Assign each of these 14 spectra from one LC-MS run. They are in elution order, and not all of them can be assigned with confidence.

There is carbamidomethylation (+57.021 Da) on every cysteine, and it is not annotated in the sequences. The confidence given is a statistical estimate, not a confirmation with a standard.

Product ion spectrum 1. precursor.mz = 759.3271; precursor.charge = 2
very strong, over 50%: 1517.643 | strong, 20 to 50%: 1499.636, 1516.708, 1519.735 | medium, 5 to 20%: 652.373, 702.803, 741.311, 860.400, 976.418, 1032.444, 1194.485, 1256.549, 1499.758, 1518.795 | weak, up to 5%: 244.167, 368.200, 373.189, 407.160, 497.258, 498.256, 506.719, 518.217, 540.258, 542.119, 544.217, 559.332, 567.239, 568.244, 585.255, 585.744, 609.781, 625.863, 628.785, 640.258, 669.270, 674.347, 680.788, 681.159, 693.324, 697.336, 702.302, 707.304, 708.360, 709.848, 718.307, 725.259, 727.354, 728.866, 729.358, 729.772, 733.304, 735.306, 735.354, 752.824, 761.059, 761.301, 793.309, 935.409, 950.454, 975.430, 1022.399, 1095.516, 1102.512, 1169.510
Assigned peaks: 497.258 (y4), 697.336 (y6), 860.400 (y7), 975.430 (y8), 1032.444 (y9), 1169.510 (y10), 585.255 (y10 2+), 1256.549 (y11), 628.785 (y11 2+), 702.302 (y12 2+), 640.258 (b6-H2O), 1517.643 (prec)
Proposed peptide: NFSHGDYAEHGQR, probability 0.90

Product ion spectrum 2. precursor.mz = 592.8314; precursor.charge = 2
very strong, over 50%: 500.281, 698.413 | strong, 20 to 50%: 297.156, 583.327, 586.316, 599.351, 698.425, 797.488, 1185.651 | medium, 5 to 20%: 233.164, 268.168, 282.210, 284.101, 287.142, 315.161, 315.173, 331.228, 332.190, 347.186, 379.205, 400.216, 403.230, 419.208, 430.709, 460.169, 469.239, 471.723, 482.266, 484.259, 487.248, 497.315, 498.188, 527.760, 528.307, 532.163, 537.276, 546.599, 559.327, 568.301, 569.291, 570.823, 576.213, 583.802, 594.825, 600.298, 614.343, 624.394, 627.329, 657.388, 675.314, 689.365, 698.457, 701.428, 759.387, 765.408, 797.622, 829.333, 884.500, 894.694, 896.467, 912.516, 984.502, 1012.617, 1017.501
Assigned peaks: 332.190 (y3), 403.230 (y4), 500.281 (y5), 599.351 (y6), 698.425 (y7), 797.488 (y8), 1012.617 (y10), 487.248 (b4), 586.316 (b5), 315.161 (y3-NH3), 469.239 (b4-H2O), 568.301 (b5-H2O), 569.291 (b5-NH3), 765.408 (b7-NH3), 482.266 (b9-H2O 2+), 268.168 (internal VPA), 297.156 (internal PAQ)
Proposed peptide: (carb)-ESKVVVPAQGK, probability 0.80 / ESK(carb)VVVPAQGK, probability 0.05 / anything else, probability 0.15
The peaks do not settle the modification site.

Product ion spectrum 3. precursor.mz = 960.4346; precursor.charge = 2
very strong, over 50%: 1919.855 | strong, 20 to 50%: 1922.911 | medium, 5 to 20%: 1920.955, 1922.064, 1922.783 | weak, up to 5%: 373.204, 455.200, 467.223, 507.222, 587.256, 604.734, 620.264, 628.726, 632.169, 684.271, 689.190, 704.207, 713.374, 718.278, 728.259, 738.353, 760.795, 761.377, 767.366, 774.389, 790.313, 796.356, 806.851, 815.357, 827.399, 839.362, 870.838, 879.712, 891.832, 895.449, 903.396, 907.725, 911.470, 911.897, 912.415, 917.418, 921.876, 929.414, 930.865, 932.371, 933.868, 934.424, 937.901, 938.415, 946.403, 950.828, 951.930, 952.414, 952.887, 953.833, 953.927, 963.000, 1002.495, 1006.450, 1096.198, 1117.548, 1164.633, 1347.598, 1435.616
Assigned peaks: 467.223 (y3), 774.389 (y6), 1002.495 (y8), 1117.548 (y9), 1347.598 (y11), 738.353 (y13 2+), 587.256 (y4-NH3), 684.271 (b7-H2O), 1435.616 (b14-H2O), 951.930 (prec-NH3 2+), 1919.855 (prec)
Proposed peptide: VTEDGAETDLDLGHYER, probability 0.60 / anything else, probability 0.40

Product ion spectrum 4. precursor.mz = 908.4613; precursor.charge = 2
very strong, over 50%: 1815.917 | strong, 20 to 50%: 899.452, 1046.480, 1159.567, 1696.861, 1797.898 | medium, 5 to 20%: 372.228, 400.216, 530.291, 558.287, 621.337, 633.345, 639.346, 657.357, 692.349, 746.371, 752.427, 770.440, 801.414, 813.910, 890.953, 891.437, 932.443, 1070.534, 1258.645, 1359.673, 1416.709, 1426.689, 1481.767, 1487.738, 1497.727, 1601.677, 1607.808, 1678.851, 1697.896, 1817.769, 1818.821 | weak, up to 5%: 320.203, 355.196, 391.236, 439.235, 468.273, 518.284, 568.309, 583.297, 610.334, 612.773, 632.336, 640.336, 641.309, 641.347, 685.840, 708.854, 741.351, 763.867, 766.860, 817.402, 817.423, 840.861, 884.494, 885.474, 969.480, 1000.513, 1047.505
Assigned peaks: 518.284 (y5), 632.336 (y6), 746.371 (y7), 817.423 (y8), 932.443 (y9), 1046.480 (y10), 1159.567 (y11), 1258.645 (y12), 1359.673 (y13), 1416.709 (y14), 708.854 (y14 2+), 1487.738 (y15), 400.216 (b5), 558.287 (b7), 657.357 (b8), 770.440 (b9), 884.494 (b10), 1070.534 (b12), 1426.689 (b15), 1497.727 (b16), 1696.861 (b18), 372.228 (y4-H2O), 439.235 (b6-H2O), 639.346 (b8-H2O), 752.427 (b9-H2O), 1607.808 (b17-H2O), 1678.851 (b18-H2O), 530.291 (a7), 899.452 (prec-H2O 2+), 1815.917 (prec)
Proposed peptide: SGALAGTVLNDANNQAKAT, probability 0.99

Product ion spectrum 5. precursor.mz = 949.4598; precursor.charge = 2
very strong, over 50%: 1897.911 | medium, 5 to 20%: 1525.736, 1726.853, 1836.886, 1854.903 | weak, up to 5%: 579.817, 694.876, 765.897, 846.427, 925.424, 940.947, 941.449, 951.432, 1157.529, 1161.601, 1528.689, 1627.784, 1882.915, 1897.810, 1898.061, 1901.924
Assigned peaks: 846.427 (y8), 1627.784 (y15), 1726.853 (y16), 940.947 (prec-NH3 2+), 1897.911 (prec), 941.449 (prec-NH3 2+ isotope)
Proposed peptide: (carb)-QVGLCHSVQGTAEELAR, probability 0.40 / anything else, probability 0.60

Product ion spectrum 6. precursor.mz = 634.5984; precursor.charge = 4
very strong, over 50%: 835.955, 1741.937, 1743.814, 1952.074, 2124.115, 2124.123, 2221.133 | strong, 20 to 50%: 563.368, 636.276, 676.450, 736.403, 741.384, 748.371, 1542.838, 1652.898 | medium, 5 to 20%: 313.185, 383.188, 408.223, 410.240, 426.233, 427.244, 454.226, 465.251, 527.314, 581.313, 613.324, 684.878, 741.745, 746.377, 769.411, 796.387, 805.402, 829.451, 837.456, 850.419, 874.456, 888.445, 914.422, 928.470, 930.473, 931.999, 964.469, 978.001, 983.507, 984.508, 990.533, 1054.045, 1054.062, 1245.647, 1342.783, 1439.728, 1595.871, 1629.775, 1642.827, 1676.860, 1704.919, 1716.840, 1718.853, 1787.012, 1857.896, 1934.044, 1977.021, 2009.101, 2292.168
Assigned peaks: 746.377 (y7), 874.456 (y8), 1245.647 (y12), 736.403 (y14 2+), 1542.838 (y15), 835.955 (y16 2+), 1741.937 (y17), 581.313 (y17 3+), 1952.074 (y19), 2009.101 (y20), 2124.123 (y21), 741.745 (y22 3+), 313.185 (b4), 613.324 (y6-H2O), 928.470 (y9-NH3), 1652.898 (y16-H2O), 1934.044 (y19-H2O), 1054.062 (y21-NH3 2+), 383.188 (internal N(deam)GPI), 410.240 (internal PIAQ)
Proposed peptide: AVAAVN(deam)GPIAQALIGKDAKDQAGIDK, probability 0.80 / anything else, probability 0.20

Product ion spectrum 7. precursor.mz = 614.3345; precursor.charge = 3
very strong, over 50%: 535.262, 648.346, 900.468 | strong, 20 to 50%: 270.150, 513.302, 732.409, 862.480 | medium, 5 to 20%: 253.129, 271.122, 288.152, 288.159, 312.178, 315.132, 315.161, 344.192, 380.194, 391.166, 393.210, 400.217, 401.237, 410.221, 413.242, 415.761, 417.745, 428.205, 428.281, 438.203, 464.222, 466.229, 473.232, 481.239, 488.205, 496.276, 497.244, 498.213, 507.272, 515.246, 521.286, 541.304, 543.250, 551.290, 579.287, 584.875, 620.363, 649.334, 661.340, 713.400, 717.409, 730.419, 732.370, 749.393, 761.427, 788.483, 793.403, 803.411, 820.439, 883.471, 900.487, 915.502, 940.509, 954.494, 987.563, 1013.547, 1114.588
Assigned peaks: 253.129 (y2), 661.340 (y6), 732.370 (y7), 803.411 (y8), 900.468 (y9), 1013.547 (y10), 507.272 (y10 2+), 1114.588 (y11), 428.205 (b4), 541.304 (b5), 393.210 (y8-H2O 2+), 820.439 (y16-NH3 2+), 400.217 (a4), 513.302 (a5), 288.152 (internal SVT), 401.237 (internal LSVT), 464.222 (internal PAASH), 535.262 (internal PAASHA)
Proposed peptide: LAENLSVTLPAASHAIPH, probability 0.90

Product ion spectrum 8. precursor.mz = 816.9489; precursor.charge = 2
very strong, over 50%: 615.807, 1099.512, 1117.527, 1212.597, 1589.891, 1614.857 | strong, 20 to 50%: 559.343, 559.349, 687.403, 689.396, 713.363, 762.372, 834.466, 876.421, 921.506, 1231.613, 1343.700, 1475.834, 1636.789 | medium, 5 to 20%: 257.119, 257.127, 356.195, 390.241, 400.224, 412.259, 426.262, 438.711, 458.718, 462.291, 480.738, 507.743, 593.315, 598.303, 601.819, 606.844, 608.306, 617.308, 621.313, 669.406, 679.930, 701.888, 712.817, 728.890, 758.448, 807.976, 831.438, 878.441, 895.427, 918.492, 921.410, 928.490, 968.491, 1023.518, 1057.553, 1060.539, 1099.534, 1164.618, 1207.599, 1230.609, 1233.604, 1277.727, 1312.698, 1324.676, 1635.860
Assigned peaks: 462.291 (y4), 559.343 (y5), 687.403 (y7), 834.466 (y8), 921.506 (y9), 1164.618 (y11), 1277.727 (y12), 1475.834 (y14), 257.127 (b2), 356.195 (b3), 400.224 (b7 2+), 669.406 (y7-H2O), 928.490 (b8-H2O)
Proposed peptide: (carb)-NVVLDKSFGAPTITK, probability 0.75 / anything else, probability 0.25

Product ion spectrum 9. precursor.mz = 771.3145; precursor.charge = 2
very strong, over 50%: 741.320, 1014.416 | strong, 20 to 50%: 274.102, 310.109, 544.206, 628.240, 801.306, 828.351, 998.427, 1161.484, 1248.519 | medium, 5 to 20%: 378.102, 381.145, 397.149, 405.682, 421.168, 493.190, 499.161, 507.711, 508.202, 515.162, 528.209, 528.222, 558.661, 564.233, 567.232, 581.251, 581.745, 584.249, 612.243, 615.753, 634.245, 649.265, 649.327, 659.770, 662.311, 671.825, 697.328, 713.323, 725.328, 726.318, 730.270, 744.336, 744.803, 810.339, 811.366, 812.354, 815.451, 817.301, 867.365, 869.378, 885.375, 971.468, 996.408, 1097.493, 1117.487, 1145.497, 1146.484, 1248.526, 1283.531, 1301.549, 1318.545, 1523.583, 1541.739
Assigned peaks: 381.145 (y4), 528.209 (y5), 801.306 (y8), 515.162 (b4), 628.240 (b5), 741.320 (b6), 828.351 (b7), 885.375 (b8), 1014.416 (b9), 507.711 (b9 2+), 1161.484 (b10), 581.251 (b10 2+), 1248.519 (b11), 810.339 (b7-H2O), 405.682 (b7-H2O 2+), 867.365 (b8-H2O), 996.408 (b9-H2O), 1097.493 (b10-CH4SO), 615.753 (b11-H2O 2+), 713.323 (a6), 274.102 (internal SGE), 421.168 (internal SGEF)
Proposed peptide: HM(ox)DDIISGEFSSGM, probability 0.99

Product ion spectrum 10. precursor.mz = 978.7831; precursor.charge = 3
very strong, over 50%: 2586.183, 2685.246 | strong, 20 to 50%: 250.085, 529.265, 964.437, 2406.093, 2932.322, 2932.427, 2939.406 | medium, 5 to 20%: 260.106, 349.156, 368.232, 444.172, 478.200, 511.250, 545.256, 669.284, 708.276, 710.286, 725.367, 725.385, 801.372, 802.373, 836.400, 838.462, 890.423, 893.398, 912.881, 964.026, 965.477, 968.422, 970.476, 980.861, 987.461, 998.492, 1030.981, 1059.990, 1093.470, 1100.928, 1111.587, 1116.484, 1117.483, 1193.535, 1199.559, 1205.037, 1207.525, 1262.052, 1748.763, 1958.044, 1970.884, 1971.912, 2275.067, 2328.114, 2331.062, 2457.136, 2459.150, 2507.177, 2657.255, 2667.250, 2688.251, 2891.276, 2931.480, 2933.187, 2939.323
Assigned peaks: 250.085 (y2), 349.156 (y3), 478.200 (y4), 708.276 (y6), 893.398 (y8), 964.437 (y9), 1093.470 (y10), 1207.525 (y11), 2406.093 (y22), 2507.177 (y23), 529.265 (b5), 725.385 (b7), 838.462 (b8), 998.492 (b9), 1111.587 (b10), 1970.884 (b18), 2328.114 (b22), 2457.136 (b23), 2586.183 (b24), 2685.246 (b25), 511.250 (b5-H2O), 2667.250 (b25-H2O), 2657.255 (a25), 260.106 (internal VC), 444.172 (internal EAEN)
Proposed peptide: EQGLTPVLCIGETEAENEAGKTEEVCA, probability 0.99

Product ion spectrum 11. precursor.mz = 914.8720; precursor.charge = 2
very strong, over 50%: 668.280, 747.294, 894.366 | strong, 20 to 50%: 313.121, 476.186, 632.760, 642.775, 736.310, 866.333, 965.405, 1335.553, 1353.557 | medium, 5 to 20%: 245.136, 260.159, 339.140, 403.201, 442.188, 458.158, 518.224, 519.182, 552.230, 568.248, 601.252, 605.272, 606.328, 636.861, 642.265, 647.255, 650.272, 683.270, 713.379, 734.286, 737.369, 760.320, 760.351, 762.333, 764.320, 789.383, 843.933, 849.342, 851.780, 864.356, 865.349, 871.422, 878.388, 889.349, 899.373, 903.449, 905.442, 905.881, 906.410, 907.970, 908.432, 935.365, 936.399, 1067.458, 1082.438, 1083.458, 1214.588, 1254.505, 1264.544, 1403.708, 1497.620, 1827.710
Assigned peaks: 313.121 (y2), 864.356 (y7), 935.365 (y8), 1082.438 (y9), 476.186 (b4), 747.294 (b7), 894.366 (b8), 965.405 (b9), 1353.557 (b13), 1264.544 (y11-H2O), 1335.553 (b13-H2O), 905.881 (prec-H2O 2+)
Proposed peptide: VDTCAAEFATDTAYMY, probability 0.75 / anything else, probability 0.25

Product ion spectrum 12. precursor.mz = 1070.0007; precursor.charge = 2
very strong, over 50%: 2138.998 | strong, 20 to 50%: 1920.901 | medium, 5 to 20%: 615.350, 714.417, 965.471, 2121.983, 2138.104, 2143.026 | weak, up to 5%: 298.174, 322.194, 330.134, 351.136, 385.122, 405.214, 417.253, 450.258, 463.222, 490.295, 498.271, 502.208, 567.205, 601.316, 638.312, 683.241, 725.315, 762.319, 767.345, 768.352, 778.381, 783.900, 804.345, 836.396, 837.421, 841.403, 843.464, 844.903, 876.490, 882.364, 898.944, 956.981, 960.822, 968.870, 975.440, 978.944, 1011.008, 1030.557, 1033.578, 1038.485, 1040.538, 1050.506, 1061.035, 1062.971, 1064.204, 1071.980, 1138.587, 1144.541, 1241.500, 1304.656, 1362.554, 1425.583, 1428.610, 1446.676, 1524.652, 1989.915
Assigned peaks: 638.312 (y5), 767.345 (y6), 882.364 (y7), 1425.583 (y12), 1524.652 (y13), 1920.901 (y17), 615.350 (b6), 714.417 (b7), 843.464 (b8), 1144.541 (b11), 498.271 (b5-H2O), 978.944 (b18-NH3 2+), 2138.998 (prec), 298.174 (internal PSL)
Proposed peptide: FAPSLVVEDADIDEGMQRF, probability 0.90

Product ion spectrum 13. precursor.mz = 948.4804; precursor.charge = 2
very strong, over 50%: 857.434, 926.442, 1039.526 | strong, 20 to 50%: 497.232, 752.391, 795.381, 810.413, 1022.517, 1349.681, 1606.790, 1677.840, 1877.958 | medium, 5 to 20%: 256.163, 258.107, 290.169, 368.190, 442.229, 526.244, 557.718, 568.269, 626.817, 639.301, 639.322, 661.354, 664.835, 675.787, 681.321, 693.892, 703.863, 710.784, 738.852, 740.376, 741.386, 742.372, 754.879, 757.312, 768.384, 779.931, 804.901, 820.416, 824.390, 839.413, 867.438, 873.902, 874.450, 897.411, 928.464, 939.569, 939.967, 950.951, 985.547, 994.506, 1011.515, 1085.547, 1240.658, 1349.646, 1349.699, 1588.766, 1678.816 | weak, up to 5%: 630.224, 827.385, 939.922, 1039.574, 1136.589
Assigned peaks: 290.169 (y3), 857.434 (y9), 1085.547 (y11), 526.244 (b5), 740.376 (b7), 926.442 (b9), 1039.526 (b10), 1136.589 (b11), 1349.699 (b13), 1606.790 (b16), 1677.840 (b17), 742.372 (y8-H2O), 839.413 (y9-H2O), 1588.766 (b16-H2O), 939.967 (prec-NH3 2+), 256.163 (internal AAL), 258.107 (internal GEA), 368.190 (internal PNVG), 497.232 (internal PNVGE), 568.269 (internal PNVGEA)
Proposed peptide: LGPEEITADIPNVGEAALS, probability 0.99

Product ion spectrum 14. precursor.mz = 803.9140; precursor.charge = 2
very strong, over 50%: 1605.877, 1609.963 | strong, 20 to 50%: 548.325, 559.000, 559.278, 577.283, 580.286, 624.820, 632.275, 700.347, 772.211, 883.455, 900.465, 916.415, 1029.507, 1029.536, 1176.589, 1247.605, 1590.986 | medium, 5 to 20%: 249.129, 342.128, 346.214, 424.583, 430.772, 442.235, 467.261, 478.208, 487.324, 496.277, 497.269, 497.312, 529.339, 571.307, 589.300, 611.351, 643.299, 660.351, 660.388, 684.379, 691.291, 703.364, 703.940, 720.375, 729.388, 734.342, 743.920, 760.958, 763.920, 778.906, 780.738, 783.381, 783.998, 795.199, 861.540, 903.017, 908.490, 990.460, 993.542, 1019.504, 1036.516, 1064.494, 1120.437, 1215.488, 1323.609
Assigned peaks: 1036.516 (y9), 571.307 (b6), 700.347 (b7), 900.465 (b9), 1029.507 (b10), 1247.605 (b12), 496.277 (b5-H2O), 783.381 (b8-H2O)
Proposed peptide: LDIATGETVEFAEVL, probability 0.85 / anything else, probability 0.15

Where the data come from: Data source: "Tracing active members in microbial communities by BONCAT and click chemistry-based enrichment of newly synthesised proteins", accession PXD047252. The study covers Saccharomyces cerevisiae and Escherichia coli str. K-12 substr. W3110. The study develops a workflow to enrich newly synthesised proteins labelled by BONCAT (azidohomoalanine) using click chemistry and streptavidin affinity capture for metaproteomics. It was tested on a mixture of AHA-labelled E. coli shifted from glucose to lactose and unlabelled yeast. It was then applied to a laboratory biogas reactor community shifted from glucose to ethanol. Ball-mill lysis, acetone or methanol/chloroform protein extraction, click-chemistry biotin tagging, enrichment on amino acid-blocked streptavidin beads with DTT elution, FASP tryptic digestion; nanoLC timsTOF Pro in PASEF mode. The sample: extract: newly synthesised protein eluate (amino acid-blocked streptavidin beads). The enzyme used for digestion was trypsin. Spectra from Bruker Daltonics timsTOF series.